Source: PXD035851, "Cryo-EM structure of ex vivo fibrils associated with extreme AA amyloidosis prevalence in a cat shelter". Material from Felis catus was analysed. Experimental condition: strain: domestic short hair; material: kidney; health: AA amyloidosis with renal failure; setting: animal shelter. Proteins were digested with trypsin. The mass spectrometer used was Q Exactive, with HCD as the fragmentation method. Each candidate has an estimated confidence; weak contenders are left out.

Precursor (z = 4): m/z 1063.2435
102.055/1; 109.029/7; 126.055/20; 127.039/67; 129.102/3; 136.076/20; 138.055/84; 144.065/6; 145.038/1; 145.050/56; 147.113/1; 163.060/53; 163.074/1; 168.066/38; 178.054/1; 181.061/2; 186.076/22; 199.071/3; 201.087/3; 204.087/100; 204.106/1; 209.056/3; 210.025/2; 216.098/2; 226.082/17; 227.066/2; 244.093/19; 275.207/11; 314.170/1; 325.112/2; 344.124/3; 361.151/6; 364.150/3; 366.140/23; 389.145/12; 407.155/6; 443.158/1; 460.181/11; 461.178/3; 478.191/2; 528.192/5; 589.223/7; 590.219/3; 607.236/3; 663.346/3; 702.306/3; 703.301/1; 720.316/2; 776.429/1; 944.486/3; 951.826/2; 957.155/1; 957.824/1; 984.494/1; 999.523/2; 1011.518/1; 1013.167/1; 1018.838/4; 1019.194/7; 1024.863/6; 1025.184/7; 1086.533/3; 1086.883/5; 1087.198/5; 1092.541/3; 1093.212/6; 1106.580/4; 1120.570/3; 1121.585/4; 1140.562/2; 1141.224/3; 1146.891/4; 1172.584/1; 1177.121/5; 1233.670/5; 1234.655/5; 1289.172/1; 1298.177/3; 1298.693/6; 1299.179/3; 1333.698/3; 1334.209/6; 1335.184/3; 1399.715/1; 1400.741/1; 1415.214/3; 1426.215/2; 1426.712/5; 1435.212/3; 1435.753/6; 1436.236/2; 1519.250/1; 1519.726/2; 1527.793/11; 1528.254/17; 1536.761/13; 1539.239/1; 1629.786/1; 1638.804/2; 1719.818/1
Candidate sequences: {"ENYAELLEDAFLKN(+1378.48)ITTQIC(+57.02)IDKK isolated at M+2": "high"}
Modifications: an N-glycan of composition HexNAc2Hex6 on N14 and carbamidomethylation on C20
Elemental formula: C179H291N33O82S
Measured neutral mass: 4248.945 Da (M+2 peak)
Order taken from the database: E1-N2, L7-K13, N14-I15, T16-Q18, C20-D22
Peak annotations: 102.06 = a1, 129.10 = y1-H2O, 136.08 = immonium Y, 138.06 = oxonium HexNAc fragment, 144.07 = oxonium HexNAc fragment, 147.11 = y1, 168.07 = oxonium HexNAc-2H2O, 186.08 = oxonium HexNAc-H2O, 201.09 = internal AE, 204.09 = oxonium HexNAc, 216.10 = a2, 226.08 = b2-H2O, 227.07 = b2-NH3, 244.09 = b2, 275.21 = y2, 314.17 = internal AEL, 364.15 = internal YAE, 366.14 = oxonium HexHexNAc, 389.15 = b3-H2O, 407.16 = b3, 460.18 = b4-H2O, 478.19 = b4, 528.19 = oxonium Hex2HexNAc, 589.22 = b5-H2O, 607.24 = b5, 663.35 = y5, 702.31 = b6-H2O, 703.30 = b6-NH3, 720.32 = b6, 776.43 = y6, 957.16 = Y0(3+), 1024.86 = Y1(3+), 1092.54 = Y2(3+), 1106.58 = y9, 1333.70 = y11, 1435.21 = Y0(2+), 1519.73 = b13-NH3, 1536.76 = b13